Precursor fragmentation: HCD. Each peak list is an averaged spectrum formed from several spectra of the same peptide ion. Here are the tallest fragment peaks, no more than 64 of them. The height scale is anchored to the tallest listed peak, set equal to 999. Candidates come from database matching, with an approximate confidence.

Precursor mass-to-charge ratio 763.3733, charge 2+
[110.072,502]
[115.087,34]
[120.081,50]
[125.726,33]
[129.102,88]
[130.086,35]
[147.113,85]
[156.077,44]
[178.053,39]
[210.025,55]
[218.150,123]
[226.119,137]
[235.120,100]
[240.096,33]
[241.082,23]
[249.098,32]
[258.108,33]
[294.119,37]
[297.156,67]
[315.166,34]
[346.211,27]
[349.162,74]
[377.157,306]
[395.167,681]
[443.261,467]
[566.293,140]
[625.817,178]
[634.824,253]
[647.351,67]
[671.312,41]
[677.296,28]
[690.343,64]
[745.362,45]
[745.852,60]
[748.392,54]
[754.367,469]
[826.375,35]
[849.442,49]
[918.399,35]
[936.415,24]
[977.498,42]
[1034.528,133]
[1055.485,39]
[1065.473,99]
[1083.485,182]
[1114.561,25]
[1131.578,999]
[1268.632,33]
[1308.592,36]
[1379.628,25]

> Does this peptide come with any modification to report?
No, nothing to report.

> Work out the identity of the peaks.
y1 147.113
y2 218.150
y3 346.211
y4 443.261
y6 647.351
y7 748.392
y8 849.442
y10 977.498
y11 1034.528
y12 1131.578
y12++ 566.293
y13 1268.632
y13++ 634.824
b2 258.108
b3 395.167
b7 677.296
b10 936.415
b11 1083.485
b13 1308.592
b14 1379.628
y1-H2O 129.102
y1-NH3 130.086
y12-NH3 1114.561
y13-H2O++ 625.817
b2-H2O 240.096
b2-NH3 241.082
b3-H2O 377.157
b10-H2O 918.399
b11-H2O 1065.473
a11 1055.485
prec-H2O++ 754.367
int. PQ 226.119
int. HP 235.120
int. PQA 297.156
int. HPGG 349.162
H immonium 110.072
F immonium 120.081

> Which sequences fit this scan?
EQHPGGATTGFPQAK
Probability: 99%

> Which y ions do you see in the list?
y1, y2, y3, y4, y6, y7, y8, y10, y11, y12 and y13.

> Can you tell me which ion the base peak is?
mz=1131.578; ion=y12; description=the last 12 residues (PGGATTGFPQAK), charge 1+